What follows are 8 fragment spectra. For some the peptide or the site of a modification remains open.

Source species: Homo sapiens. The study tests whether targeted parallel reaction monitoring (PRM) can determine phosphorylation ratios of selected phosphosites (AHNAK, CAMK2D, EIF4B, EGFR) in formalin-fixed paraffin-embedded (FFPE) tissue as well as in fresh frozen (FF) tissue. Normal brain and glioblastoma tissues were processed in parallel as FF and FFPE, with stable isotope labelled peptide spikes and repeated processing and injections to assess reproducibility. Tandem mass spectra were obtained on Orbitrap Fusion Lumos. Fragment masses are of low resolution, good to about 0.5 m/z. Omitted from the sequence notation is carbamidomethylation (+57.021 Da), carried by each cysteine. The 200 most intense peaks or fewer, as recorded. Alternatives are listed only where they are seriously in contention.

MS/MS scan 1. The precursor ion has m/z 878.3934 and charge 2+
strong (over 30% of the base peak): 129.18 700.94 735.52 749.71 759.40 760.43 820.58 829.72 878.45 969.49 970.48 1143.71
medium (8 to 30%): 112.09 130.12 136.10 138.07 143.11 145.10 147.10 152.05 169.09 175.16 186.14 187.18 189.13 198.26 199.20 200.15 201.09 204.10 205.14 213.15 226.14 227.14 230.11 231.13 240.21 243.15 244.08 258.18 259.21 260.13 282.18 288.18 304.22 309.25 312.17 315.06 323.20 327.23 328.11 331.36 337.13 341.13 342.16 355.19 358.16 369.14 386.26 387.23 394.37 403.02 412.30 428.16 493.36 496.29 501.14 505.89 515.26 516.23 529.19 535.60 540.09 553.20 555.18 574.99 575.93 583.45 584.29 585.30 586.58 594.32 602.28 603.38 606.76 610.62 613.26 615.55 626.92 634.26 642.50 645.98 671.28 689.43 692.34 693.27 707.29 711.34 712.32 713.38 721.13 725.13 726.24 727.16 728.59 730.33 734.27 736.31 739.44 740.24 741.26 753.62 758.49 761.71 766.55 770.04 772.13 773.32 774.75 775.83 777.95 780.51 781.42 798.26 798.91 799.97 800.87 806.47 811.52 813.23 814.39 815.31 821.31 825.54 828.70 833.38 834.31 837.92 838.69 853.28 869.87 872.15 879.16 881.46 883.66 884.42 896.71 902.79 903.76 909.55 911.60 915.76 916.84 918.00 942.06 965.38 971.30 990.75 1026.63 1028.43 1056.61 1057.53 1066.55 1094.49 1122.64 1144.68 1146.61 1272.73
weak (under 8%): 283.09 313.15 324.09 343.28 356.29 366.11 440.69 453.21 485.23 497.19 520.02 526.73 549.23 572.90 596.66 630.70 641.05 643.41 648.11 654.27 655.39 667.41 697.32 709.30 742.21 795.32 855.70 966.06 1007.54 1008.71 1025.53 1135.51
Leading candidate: TSS[Phospho]KESSPIPSPTSDR 0.45; or T[Phospho]SSKESSPIPSPTSDR 0.30; or TS[Phospho]SKESSPIPSPTSDR 0.20
Protein match: Spectrin beta chain, non-erythrocytic 1 (SPTBN1, Q01082); Species: Homo sapiens
Identified fragments (best match):
  175.16 y1
  189.13 b2
  258.18 b3-H3PO4
  386.26 b4-H3PO4
  485.23 y9++
  515.26 b5-H3PO4
  602.28 b6-H3PO4
  613.26 b5
  689.43 b7-H3PO4
  700.94 y13++
  735.52 y14-H3PO4++
  759.40 y7
  760.43 y7 isotope
  829.72 parent-H3PO4++
  884.42 b8
  969.49 y9
  970.48 y9 isotope
  1056.61 y10
  1057.53 y10 isotope
  1094.49 b10
  1143.71 y11
  1144.68 y11 isotope
  1272.73 y12

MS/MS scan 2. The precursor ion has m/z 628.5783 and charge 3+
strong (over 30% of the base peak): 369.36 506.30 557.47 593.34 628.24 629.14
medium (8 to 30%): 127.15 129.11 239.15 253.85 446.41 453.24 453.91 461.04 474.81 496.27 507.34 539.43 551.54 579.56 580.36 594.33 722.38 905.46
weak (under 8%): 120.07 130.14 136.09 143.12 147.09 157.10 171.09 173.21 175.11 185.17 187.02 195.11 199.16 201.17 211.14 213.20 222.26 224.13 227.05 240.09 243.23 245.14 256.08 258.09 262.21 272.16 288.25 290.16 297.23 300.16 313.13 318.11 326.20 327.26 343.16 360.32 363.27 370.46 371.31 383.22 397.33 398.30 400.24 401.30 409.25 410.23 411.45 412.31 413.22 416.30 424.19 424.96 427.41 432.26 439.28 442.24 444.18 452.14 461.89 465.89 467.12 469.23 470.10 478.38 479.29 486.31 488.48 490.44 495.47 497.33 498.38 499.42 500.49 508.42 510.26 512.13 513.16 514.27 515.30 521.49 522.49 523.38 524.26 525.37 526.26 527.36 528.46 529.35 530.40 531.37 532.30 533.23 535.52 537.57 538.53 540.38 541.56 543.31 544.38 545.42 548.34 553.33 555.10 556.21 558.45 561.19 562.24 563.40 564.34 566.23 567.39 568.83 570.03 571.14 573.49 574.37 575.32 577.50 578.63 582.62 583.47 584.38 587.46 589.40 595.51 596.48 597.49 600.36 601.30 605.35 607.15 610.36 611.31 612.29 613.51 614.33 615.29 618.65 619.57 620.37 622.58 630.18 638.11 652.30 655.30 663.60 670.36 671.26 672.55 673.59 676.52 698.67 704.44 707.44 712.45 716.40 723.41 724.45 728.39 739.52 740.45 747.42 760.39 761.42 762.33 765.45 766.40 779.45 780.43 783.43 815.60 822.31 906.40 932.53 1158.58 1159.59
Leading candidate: THSTSS[Phospho]SLGS[Phospho]GESPFSR 0.45; or THSTSSS[Phospho]LGS[Phospho]GESPFSR 0.20; or THSTS[Phospho]SSLGS[Phospho]GESPFSR 0.10; or THST[Phospho]SSSLGS[Phospho]GESPFSR 0.10; or something else 0.15
Protein match: Protein NDRG3 (NDRG3, Q9UGV2); Species: Homo sapiens
Identified fragments (best match):
  120.07 imm F
  175.11 y1
  211.14 a2
  239.15 b2
  253.85 y4++
  262.21 y2
  326.20 b3
  409.25 y3
  453.24 y9-H3PO4++
  496.27 b5-H2O
  497.33 b5-H2O isotope
  506.30 y4
  507.34 y4 isotope
  514.27 b5
  515.30 b5 isotope
  593.34 y5
  594.33 y5 isotope
  670.36 b7-H3PO4
  722.38 y6
  723.41 y6 isotope
  779.45 y7
  780.43 y7 isotope
  783.43 b8-H3PO4

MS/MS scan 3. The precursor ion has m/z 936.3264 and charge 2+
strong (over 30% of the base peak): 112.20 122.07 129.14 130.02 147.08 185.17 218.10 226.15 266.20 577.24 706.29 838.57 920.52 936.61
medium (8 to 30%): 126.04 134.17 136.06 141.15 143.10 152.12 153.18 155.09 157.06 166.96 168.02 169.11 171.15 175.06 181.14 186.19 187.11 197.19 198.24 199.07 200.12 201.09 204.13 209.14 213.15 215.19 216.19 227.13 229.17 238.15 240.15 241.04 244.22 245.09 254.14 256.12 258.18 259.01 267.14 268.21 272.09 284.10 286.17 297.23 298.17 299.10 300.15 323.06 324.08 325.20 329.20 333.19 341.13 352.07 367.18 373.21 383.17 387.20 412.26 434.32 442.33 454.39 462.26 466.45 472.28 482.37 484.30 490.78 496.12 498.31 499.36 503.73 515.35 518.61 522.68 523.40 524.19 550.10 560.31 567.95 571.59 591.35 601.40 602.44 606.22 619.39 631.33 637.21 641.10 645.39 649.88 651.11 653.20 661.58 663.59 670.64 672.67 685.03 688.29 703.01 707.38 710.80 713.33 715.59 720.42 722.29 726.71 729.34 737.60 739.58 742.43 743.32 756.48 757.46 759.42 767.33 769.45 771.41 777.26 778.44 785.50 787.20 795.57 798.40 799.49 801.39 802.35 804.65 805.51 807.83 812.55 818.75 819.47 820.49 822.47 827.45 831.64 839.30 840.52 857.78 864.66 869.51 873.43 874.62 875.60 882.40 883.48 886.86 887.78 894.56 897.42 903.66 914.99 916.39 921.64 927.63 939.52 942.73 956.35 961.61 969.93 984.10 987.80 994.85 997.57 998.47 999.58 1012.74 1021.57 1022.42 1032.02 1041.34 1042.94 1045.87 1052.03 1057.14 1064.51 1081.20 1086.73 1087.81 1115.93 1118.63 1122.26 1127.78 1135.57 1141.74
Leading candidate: ES[Phospho]SDS[Phospho]ANTTIEDEDAK 0.40; or ES[Phospho]S[Phospho]DSANTTIEDEDAK 0.35; or ESS[Phospho]DS[Phospho]ANTTIEDEDAK 0.25
Protein match: Calcium/calmodulin-dependent protein kinase type II subunit beta (CAMK2B, Q13554); Species: Homo sapiens
Identified fragments (best match):
  129.14 y1-H2O
  147.08 y1
  199.07 b2-H3PO4
  200.12 y2-H2O
  218.10 y2
  333.19 y3
  462.26 y4
  577.24 y5
  706.29 y6
  707.38 y6 isotope
  819.47 y7
  820.49 y7 isotope
  920.52 y8
  921.64 y8 isotope
  1135.57 y10

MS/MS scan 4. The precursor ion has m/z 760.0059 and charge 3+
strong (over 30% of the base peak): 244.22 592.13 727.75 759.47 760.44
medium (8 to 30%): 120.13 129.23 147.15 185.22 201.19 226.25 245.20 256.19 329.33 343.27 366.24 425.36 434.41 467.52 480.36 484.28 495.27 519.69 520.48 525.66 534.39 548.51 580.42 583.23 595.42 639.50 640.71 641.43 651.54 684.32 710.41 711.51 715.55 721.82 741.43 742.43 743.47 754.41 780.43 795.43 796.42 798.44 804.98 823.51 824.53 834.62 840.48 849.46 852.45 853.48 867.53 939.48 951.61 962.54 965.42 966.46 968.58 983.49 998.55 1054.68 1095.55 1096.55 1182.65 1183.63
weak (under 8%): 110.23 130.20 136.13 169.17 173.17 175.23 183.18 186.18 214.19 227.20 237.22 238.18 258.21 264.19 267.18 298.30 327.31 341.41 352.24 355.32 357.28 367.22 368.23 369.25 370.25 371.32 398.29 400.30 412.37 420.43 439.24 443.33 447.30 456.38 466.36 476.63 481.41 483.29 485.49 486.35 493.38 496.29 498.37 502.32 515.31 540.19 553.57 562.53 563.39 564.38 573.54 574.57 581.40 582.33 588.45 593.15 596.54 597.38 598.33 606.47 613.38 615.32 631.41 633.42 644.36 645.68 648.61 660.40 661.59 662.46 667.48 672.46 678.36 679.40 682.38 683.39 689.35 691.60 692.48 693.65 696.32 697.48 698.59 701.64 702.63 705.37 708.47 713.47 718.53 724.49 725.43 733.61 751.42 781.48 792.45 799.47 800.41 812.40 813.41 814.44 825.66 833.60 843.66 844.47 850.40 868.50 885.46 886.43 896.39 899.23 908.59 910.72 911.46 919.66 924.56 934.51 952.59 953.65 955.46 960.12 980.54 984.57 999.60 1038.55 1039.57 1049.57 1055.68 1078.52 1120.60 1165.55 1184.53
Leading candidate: DLHESS[Phospho]FSLSGSQIDDHVPK 0.65; or DLHES[Phospho]SFSLSGSQIDDHVPK 0.25; or DLHESSFS[Phospho]LSGSQIDDHVPK 0.05
Protein match: Dihydropyrimidinase-related protein 5 (DPYSL5, Q9BPU6); Species: Homo sapiens
Identified fragments (best match):
  120.13 imm F
  147.15 y1
  201.19 a2
  244.22 y2
  343.27 y3
  366.24 b3
  367.22 b3 isotope
  480.36 y4
  495.27 b4
  548.51 y10++
  582.33 b5
  592.13 y11++ or b10++
  595.42 y5
  596.54 y5 isotope
  648.61 y12++
  710.41 y6
  711.51 y6 isotope
  721.82 y19+++
  727.75 parent-H3PO4+++
  798.44 b7-H3PO4
  799.47 b7-H3PO4 isotope
  823.51 y7
  824.53 y7 isotope
  885.46 b8-H3PO4
  896.39 b7
  951.61 y8
  952.59 y8 isotope
  965.42 b8-H2O
  966.46 b8-H2O isotope
  968.58 b17++
  983.49 b8
  984.57 b8 isotope
  998.55 b9-H3PO4
  999.60 b9-H3PO4 isotope
  1038.55 y9
  1095.55 y10
  1182.65 y11
  1183.63 y11 isotope

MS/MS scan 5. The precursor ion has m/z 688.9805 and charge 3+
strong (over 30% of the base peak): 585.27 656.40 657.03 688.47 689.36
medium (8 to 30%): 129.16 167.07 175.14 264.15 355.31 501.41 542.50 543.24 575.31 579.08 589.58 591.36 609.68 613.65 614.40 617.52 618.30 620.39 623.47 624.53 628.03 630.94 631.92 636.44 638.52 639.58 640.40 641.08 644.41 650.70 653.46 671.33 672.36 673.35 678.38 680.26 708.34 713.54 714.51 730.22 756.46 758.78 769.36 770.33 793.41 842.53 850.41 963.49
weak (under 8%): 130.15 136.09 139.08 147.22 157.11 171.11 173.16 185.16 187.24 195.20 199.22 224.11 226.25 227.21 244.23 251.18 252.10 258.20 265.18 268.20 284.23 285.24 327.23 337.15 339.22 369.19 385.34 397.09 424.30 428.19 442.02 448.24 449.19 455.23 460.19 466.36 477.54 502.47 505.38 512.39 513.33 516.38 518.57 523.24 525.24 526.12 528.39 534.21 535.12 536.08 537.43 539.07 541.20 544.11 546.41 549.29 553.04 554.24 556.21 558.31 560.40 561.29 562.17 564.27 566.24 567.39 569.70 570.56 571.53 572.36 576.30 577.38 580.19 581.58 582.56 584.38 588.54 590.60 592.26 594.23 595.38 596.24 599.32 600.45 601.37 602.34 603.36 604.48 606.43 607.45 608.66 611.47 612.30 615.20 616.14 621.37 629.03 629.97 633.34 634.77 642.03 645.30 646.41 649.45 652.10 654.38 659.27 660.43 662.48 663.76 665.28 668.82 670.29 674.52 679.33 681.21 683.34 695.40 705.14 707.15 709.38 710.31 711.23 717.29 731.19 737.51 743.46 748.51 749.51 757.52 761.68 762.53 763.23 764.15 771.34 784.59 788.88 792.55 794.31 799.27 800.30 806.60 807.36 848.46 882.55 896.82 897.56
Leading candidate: S[Phospho]PTSSVATPSSTIS[Phospho]TPTKR 0.50; or S[Phospho]PTSSVATPSSTIST[Phospho]PTKR 0.30; or something else 0.20
Identified fragments (best match):
  175.14 y1
  501.41 y4
  579.08 y11-H3PO4++ or y10++
  602.34 y5
  628.03 y11++
  656.40 parent-H3PO4+++
  671.33 y6-H3PO4
  710.31 b7
  769.36 y6
  882.55 y7

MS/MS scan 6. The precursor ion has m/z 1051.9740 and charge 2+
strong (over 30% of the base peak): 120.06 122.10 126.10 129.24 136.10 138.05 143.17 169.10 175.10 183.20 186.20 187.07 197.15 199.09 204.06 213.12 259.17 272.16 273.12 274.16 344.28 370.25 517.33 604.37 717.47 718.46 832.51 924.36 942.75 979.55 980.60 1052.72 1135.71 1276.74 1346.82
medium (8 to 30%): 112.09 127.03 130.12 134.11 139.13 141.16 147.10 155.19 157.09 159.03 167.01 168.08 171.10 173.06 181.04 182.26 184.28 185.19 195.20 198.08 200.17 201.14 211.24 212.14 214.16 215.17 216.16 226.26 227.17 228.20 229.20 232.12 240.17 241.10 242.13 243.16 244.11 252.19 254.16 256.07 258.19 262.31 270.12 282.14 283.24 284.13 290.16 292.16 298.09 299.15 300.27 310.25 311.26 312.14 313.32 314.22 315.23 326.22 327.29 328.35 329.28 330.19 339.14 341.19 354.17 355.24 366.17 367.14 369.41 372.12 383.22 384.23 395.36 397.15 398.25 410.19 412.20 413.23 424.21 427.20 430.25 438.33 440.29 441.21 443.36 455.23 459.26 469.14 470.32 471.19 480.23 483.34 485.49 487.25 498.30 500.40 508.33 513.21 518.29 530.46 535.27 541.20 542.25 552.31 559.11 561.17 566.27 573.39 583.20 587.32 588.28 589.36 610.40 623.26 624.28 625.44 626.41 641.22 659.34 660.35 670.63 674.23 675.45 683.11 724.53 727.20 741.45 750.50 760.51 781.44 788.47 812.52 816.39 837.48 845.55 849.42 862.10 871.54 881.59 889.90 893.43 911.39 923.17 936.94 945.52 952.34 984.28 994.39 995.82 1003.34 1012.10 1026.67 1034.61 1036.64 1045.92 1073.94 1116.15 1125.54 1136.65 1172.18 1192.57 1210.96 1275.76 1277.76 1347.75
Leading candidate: GTGGVDTAAT[Phospho]GGVFDISNLDR 0.80; or GTGGVDT[Phospho]AATGGVFDISNLDR 0.20
Protein match: Creatine kinase U-type, mitochondrial (CKMT1A, P12532); Species: Homo sapiens
Identified fragments (best match):
  120.06 imm F
  141.16 b2-H2O
  175.10 y1
  216.16 b3
  290.16 y2
  459.26 a6
  487.25 b6
  517.33 y4
  604.37 y5
  659.34 b8
  717.47 y6
  832.51 y7
  893.43 b10-H2O
  911.39 b10
  979.55 y8
  980.60 y8 isotope
  1003.34 parent-H3PO4++
  1135.71 y10
  1136.65 y10 isotope
  1192.57 y11
  1275.76 y12-H3PO4
  1346.82 y13-H3PO4
  1347.75 y13-H3PO4 isotope

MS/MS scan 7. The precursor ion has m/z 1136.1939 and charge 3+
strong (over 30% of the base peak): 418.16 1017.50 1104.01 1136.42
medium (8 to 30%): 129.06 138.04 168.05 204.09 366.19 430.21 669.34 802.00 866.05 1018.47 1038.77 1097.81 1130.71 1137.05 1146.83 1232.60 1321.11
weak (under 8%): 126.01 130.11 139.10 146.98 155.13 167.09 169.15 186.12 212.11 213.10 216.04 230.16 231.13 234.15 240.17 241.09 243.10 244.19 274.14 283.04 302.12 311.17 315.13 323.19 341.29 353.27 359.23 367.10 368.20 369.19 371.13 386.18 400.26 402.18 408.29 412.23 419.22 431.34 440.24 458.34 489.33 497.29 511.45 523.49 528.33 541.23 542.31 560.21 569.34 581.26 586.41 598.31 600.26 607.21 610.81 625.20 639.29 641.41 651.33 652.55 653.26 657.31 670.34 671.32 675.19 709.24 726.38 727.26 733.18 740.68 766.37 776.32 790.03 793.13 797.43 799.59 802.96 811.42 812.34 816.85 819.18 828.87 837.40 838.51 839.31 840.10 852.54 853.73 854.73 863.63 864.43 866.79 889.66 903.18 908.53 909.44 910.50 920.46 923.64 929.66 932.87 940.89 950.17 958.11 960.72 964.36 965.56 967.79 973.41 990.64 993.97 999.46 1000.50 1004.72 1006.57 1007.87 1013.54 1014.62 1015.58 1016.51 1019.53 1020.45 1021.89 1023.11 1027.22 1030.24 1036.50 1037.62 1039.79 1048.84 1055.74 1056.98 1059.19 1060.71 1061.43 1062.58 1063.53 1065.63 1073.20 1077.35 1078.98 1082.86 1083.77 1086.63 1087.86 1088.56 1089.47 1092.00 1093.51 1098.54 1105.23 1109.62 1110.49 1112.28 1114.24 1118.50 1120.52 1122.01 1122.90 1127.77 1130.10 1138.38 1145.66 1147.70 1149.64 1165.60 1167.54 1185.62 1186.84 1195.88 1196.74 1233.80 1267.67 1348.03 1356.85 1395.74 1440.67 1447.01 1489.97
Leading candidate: KTEAPAAPAAQETKS[Phospho]DGAPASDSKPGSSEAAPSSK 0.80; or KTEAPAAPAAQET[Phospho]KSDGAPASDSKPGSSEAAPSSK 0.20
Protein match: Brain acid soluble protein 1 (BASP1, P80723); Species: Homo sapiens
Identified fragments (best match):
  129.06 y1-H2O
  212.11 b2-H2O
  230.16 b2
  234.15 y2
  359.23 b3
  400.26 y4-H2O
  412.23 b4-H2O
  418.16 y4
  430.21 b4
  431.34 b4 isotope
  489.33 y5
  560.21 y6
  598.31 b6
  651.33 b7-H2O
  669.34 b7
  670.34 b7 isotope
  776.32 y8
  802.00 y17++
  866.05 y19++
  908.53 b10
  909.44 b10 isotope
  999.46 y11-H2O
  1017.50 y11
  1036.50 b11
  1037.62 b11 isotope
  1038.77 b22-H3PO4++
  1104.01 parent-H3PO4+++
  1145.66 y12
  1146.83 b24-H3PO4++
  1165.60 b12
  1232.60 y13
  1233.80 y13 isotope
  1321.11 y27++

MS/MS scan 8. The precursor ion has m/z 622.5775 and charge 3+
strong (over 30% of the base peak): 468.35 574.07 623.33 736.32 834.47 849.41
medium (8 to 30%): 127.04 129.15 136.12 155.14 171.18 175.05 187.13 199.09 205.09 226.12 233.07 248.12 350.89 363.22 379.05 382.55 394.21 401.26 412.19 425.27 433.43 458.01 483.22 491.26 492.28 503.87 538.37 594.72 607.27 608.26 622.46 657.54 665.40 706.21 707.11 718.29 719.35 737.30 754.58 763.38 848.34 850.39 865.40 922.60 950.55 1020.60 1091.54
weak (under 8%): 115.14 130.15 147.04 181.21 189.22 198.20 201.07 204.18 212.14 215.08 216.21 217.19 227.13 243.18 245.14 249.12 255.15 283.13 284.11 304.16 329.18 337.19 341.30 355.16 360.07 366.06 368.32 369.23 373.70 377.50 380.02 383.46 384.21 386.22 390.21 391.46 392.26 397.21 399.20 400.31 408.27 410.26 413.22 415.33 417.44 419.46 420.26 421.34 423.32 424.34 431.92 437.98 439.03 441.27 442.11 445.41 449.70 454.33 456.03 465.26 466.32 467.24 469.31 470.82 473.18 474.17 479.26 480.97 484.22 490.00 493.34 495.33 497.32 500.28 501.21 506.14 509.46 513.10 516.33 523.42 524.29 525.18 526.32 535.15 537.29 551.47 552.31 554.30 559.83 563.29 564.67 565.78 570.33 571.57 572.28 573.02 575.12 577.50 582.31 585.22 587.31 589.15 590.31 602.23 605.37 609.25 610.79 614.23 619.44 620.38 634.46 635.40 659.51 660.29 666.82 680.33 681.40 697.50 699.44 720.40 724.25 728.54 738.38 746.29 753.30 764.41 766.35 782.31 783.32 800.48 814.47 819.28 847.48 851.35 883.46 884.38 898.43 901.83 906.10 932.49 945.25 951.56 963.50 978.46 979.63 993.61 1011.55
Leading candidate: ESSES[Phospho]TNTTIEDEDTK 0.40; or ESS[Phospho]ESTNTTIEDEDTK 0.25; or ESSEST[Phospho]NTTIEDEDTK 0.15; or ESSESTNT[Phospho]TIEDEDTK 0.10
Protein match: Calcium/calmodulin-dependent protein kinase type II subunit alpha (CAMK2A, Q9UQM7); Species: Homo sapiens
Identified fragments (best match):
  129.15 y1-H2O
  199.09 b2-H2O
  248.12 y2
  363.22 y3
  425.27 y7++
  492.28 y4
  493.34 y4 isotope
  607.27 y5
  608.26 y5 isotope
  718.29 y6-H2O
  719.35 y6-H2O isotope
  736.32 y6
  737.30 y6 isotope
  849.41 y7
  850.39 y7 isotope
  950.55 y8
  951.56 y8 isotope